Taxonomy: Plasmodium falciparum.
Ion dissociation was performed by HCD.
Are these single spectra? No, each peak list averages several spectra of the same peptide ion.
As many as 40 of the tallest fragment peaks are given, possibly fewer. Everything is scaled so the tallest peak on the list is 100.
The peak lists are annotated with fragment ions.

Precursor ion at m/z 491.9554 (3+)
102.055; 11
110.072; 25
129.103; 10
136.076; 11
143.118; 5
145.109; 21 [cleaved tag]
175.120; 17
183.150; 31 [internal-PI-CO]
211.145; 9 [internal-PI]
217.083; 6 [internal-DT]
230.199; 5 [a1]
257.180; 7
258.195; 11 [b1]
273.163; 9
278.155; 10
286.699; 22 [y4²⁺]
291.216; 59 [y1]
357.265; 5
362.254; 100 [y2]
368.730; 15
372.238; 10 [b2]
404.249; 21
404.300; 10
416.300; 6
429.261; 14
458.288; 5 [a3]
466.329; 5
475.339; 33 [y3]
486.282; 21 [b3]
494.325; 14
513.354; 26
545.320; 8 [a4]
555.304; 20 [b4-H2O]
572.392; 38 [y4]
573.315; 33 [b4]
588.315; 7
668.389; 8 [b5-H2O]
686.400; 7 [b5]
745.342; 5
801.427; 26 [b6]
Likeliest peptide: [+144.1021]-INNSLDTPIAK[+144.1021] [almost certain, 99%]
Calculated mass: 1472.8442 Da; Intensity explained: 67%; Backbone bonds with an ion: 10 of 10; Order not shown by the fragments: none